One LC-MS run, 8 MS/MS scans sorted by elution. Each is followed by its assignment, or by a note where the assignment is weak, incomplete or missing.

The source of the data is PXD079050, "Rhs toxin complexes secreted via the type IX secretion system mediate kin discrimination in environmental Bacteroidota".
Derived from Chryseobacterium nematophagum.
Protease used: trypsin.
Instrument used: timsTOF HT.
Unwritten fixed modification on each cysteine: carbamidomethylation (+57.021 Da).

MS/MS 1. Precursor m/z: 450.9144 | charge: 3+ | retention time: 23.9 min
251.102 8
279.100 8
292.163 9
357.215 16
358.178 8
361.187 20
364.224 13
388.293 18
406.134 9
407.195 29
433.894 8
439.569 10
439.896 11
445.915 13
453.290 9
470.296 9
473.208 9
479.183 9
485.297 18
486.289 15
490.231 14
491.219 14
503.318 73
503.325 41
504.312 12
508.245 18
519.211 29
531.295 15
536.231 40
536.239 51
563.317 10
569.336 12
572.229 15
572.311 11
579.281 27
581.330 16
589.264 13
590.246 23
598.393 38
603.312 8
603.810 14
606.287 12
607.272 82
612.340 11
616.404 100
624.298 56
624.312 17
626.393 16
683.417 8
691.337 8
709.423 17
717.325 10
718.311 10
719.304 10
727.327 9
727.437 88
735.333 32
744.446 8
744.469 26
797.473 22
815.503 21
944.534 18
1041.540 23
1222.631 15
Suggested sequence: KYDEAQLDKLK
Certainty: 99%
Precursor mass error: +1.7 ppm; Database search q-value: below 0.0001; Observed mass: 1349.721 Da
Matched peaks:
251.102: internal-YD-CO
279.100: internal-YD
292.163: b2
357.215: internal-LDK
364.224: y6-NH3++
388.293: y3
407.195: b3
470.296: internal-LDKL
486.289: y4-NH3
503.318: y4
508.245: a4
519.211: b4-NH3
536.239: b4
579.281: a5
589.264: b5-H2O
590.246: b5-NH3
598.393: y5-H2O
603.312: y10-NH3++
607.272: b5
616.404: y5
717.325: b6-H2O
718.311: b6-NH3
727.437: y6-NH3
735.333: b6
744.469: y6
797.473: y7-H2O
815.503: y7
944.534: y8
1041.540: y9-H2O
1222.631: y10

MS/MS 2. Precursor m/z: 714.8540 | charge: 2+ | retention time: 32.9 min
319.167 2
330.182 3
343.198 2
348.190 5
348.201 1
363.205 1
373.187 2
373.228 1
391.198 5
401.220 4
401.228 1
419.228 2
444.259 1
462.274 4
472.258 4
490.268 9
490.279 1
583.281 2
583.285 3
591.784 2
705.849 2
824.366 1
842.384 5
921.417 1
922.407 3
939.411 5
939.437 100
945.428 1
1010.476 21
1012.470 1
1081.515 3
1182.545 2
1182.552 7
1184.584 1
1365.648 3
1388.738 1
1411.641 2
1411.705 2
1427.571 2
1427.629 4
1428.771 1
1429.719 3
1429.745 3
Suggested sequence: FVTAAPQMTYSGR
Certainty: 99%
Precursor mass error: +4.7 ppm; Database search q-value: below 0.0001; Observed mass: 1427.693 Da
Matched peaks:
330.182: b3-H2O
343.198: internal-VTAA
348.190: b3
401.220: b4-H2O
419.228: b4
462.274: a5
472.258: b5-H2O
490.268: b5
583.285: y5
591.784: y11++
705.849: p-H2O++
824.366: y7-H2O
842.384: y7
922.407: y8-NH3
939.437: y8
1010.476: y9
1081.515: y10
1182.552: y11

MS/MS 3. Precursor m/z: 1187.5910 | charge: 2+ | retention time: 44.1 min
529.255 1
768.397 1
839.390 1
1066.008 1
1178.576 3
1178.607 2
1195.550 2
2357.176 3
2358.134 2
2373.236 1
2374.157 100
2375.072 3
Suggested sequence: MIHFFYENLPQSVNTDYKK
Certainty: 60%
Observed mass: 2373.167 Da
Matched peaks:
529.255: b4
768.397: y6
839.390: b6
1178.576: p-H2O++
1195.550: b9
2374.157: p

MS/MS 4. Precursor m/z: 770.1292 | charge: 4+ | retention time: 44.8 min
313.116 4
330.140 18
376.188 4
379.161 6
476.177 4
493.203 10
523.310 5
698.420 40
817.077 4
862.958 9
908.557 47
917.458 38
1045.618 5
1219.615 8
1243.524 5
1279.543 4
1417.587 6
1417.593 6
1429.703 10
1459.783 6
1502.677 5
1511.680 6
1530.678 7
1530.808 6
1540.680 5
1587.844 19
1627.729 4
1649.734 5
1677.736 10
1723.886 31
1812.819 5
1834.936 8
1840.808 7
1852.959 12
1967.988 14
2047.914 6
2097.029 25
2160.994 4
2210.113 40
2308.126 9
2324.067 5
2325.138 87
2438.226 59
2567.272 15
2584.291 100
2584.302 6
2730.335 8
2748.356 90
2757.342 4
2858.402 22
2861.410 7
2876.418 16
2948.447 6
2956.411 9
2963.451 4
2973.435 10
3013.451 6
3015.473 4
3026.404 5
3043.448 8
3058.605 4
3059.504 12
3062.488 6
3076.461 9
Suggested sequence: NSQYFIDLEDQHGAHNYHPLPVVLDR
Certainty: 99%
Precursor mass error: +2.8 ppm; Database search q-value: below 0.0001; Protein match: ornithine aminotransferase (rocD, A0A3M7TM28); Organism: Chryseobacterium nematophagum; Observed mass: 3076.488 Da
Matched peaks:
313.116: b3-NH3
330.140: b3
376.188: internal-FID
379.161: internal-SQY
476.177: b4-NH3
493.203: b4
523.310: y9++
698.420: y6
862.958: y15++
908.557: y8
1045.618: y9
1219.615: y21++
1429.703: y24-H2O++
1459.783: y12
1530.808: y13
1587.844: y14
1834.936: y16-H2O
1852.959: y16
1967.988: y17
2097.029: y18
2210.113: y19
2308.126: y20-NH3
2325.138: y20
2438.226: y21
2567.272: y22-H2O
2730.335: y23-H2O
2748.356: y23
2858.402: y24-H2O
2876.418: y24
2963.451: y25

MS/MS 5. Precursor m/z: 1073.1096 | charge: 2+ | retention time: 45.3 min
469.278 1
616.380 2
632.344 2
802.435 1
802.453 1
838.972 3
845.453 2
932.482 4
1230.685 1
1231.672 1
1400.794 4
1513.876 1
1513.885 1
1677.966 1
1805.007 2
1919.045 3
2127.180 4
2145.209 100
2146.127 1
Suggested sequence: FKEILNGEQINEIIPFLK
Certainty: 55%
Observed mass: 2144.205 Da
Matched peaks:
802.453: b7
1400.794: y12

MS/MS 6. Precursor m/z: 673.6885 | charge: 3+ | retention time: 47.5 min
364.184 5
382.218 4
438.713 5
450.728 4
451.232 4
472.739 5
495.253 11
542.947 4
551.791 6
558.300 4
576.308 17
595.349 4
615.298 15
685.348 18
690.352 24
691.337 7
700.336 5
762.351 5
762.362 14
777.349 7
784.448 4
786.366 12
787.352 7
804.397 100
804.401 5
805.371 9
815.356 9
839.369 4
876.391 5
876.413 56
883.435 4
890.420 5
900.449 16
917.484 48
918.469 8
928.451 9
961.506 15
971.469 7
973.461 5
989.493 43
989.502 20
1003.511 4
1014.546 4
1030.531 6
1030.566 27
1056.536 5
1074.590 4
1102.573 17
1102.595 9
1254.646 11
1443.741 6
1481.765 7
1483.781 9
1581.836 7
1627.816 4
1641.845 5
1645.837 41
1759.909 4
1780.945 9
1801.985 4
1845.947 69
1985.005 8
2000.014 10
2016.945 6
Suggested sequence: VPTSTEFNILINNNTVSR
Certainty: 85%
Precursor mass error: +0.2 ppm; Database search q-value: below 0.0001; Protein match: Fibrobacter succinogenes major paralogous domain-containing protein (D1632_15985, A0A3M7L8I5); Organism: Chryseobacterium nematophagum; Observed mass: 2018.044 Da
Matched peaks:
450.728: y8-NH3++
451.232: y8-NH3++ isotope
558.300: y5-H2O
576.308: y5
615.298: b6
690.352: y6
762.362: b7
804.397: y7
876.413: b8
900.449: y8-NH3
917.484: y8
971.469: b9-H2O
989.493: b9
1030.566: y9
1102.573: b10
1443.741: b13

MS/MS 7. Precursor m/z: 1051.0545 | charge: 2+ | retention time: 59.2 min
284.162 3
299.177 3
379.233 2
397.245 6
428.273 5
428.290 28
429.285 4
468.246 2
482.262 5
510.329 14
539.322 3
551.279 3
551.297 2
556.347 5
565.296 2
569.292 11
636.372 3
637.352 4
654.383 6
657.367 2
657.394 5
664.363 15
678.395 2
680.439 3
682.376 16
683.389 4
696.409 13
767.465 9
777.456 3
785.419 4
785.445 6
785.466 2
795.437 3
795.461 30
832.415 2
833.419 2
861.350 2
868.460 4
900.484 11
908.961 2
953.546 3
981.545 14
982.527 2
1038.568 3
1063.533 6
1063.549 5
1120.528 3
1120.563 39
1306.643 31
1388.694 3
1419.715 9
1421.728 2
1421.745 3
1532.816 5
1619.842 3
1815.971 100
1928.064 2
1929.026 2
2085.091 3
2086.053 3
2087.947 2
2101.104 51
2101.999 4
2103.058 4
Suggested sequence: DGIPVSLIWGYDQTQPIAK
Certainty: 99%
Precursor mass error: +2.5 ppm; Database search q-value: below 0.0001; Protein match: RHS repeat protein (D1632_15390, A0A3M7L862); Organism: Chryseobacterium nematophagum; Observed mass: 2100.094 Da
Matched peaks:
284.162: internal-PVS
397.245: internal-IPVS
428.290: y4
482.262: b5
510.329: internal-PVSLI
539.322: y5-NH3
551.279: b6-H2O
556.347: y5
569.292: b6
654.383: a7
657.394: y6
664.363: b7-H2O
682.376: b7
696.409: internal-PVSLIW
767.465: a8
777.456: b8-H2O
785.445: y7
795.461: b8
900.484: y8
953.546: a9
981.545: b9
1038.568: b10
1063.549: y9
1120.563: y10
1306.643: y11
1419.715: y12
1532.816: y13
1619.842: y14
1815.971: y16
1929.026: y17
2101.104: p

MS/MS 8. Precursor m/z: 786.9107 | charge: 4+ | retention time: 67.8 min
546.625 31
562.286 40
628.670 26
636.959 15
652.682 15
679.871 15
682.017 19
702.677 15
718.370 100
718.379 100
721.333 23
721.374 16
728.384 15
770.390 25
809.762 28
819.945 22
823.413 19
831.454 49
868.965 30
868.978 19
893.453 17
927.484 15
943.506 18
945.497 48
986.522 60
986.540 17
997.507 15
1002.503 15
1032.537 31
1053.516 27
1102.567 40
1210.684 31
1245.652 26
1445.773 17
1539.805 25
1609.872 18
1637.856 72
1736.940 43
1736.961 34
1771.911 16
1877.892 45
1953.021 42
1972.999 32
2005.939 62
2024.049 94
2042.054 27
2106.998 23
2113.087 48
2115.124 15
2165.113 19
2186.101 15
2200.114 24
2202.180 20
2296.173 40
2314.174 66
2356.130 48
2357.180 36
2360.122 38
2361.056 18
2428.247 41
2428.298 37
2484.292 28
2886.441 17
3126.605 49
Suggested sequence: IKPSTVHSAFQIDNVVFSAASNLGVADQTK
Certainty: 90%
Precursor mass error: -3.6 ppm; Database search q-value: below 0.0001; Protein match: T9SS C-terminal target domain-containing protein (D1632_13150, A0A3M7L997); Organism: Chryseobacterium nematophagum; Observed mass: 3143.614 Da
Matched peaks:
546.625: b15+++
562.286: y5
628.670: b17+++
718.370: y7
809.762: b23+++
831.454: y8
868.965: b16++
927.484: y9-H2O
945.497: y9
1032.537: y10
1609.872: a15
1637.856: b15
1736.940: b16
1953.021: b18-H2O
2024.049: b19-H2O
2042.054: b19
2113.087: b20
2200.114: b21
2296.173: b22-H2O
2314.174: b22
2484.292: b24
2886.441: y28-NH3